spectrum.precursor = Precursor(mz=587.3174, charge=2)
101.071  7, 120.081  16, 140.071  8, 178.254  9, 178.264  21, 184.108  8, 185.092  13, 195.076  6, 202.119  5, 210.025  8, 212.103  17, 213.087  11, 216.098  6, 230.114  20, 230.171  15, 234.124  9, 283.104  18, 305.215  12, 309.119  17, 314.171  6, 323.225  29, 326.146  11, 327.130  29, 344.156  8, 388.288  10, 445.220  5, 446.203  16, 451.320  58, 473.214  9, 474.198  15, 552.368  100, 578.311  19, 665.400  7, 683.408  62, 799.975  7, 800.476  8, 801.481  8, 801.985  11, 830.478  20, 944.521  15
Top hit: QTNFMTK[TMTpro] (0.99)
Modifications: a TMTpro tag on K7 | Formula: C45[13C]7H85N11[15N]2O15S | Mass error: +1.5 ppm | Bonds covered: 5 of 6 | Source protein: Tyrosine--tRNA ligase, cytoplasmic (Yars1, Q91WQ3) | Position in protein: 507-513 | Measured neutral mass: 1172.620 Da
Fragment matches: a(1) 101.07; immonium F 120.08; a(2) 202.12; b(2)-H2O 212.10; b(2)-NH3 213.09; internal TN 216.10; b(2) 230.11; cleaved tag 305.22; b(3)-H2O 326.15; b(3)-NH3 327.13; b(3) 344.16; y(1) 451.32; b(4)-H2O 473.21; b(4)-NH3 474.20; y(2) 552.37; precursor-H2O 2+ 578.31; y(3)-H2O 665.40; y(3) 683.41; y(4) 830.48; y(5) 944.52

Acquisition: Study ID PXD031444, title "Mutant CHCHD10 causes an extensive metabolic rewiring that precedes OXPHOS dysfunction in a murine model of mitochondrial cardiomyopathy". The sample was prepared from Mus musculus. Conditions of this sample: material: heart. Enzymatic digestion was performed using trypsin. Fragmentation: HCD; instrument: Orbitrap Fusion Lumos.